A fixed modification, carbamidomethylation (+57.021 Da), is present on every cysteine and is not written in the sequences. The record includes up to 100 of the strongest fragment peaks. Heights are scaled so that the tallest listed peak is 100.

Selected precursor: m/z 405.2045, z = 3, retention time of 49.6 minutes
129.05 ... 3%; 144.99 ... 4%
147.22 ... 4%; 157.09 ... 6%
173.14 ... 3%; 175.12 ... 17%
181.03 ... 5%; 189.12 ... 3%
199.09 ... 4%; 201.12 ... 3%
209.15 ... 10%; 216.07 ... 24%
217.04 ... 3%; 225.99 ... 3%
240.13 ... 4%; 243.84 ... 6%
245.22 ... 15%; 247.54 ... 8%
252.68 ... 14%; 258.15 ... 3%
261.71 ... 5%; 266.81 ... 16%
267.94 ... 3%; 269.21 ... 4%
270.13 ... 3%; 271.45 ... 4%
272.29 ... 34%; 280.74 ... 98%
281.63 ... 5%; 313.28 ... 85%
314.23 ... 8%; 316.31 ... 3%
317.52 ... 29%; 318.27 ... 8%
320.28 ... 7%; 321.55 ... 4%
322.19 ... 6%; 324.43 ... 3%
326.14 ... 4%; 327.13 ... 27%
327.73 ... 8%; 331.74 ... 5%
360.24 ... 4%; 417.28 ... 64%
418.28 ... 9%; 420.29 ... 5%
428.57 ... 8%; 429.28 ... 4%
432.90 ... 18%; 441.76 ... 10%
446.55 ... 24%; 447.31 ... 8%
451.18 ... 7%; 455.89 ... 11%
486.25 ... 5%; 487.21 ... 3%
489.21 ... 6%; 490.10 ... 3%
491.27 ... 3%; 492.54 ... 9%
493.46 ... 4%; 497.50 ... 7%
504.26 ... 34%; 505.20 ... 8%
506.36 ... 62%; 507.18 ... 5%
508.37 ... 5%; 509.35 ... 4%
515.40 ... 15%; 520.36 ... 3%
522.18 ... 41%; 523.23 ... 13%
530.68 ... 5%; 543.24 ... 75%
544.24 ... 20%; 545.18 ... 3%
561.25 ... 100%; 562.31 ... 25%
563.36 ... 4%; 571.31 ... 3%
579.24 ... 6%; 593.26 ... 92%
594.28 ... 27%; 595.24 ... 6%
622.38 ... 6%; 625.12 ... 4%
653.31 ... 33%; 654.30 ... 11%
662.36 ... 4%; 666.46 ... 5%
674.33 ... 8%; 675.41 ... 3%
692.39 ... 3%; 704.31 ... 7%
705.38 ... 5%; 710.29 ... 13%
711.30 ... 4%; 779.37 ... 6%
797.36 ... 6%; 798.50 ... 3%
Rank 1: AIHEAMGSLER
Probability correct: 0.99
Modifications: none; Precursor mass error: -0.4 ppm; Matched intensity: 36%; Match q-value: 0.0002
Ions assigned:
- 175.12: y1
- 417.28: y3
- 209.15: y3++
- 504.26: y4
- 561.25: y5
- 515.40: y9++
- 322.19: b3
- 451.18: b4
- 522.18: b5
- 653.31: b6
- 327.13: b6++
- 710.29: b7
- 797.36: b8
- 455.89: b9++
- 486.25: y4-H2O
- 318.27: b6-H2O++
- 252.68: y4++ or b5-H2O++
- 446.55: y8++ or b9-H2O++
- 418.28: y3 isotope
- 505.20: y4 isotope
- 523.23: b5 isotope
- 562.31: y5 isotope
- 654.30: b6 isotope
- 711.30: b7 isotope
- 798.50: b8 isotope

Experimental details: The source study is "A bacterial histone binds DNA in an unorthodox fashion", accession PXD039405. Sample details: organism: Bdellovibrio bacteriovorus; material: cells; extract: sucrose gradient top fraction (soluble cytosolic proteins); method: LTQ Orbitrap Velos, CID, 120 min stepped gradient. Digestion enzyme: trypsin. For these spectra the fragmentation method was CID. Low-resolution MS/MS; allow 0.5 m/z on fragment masses.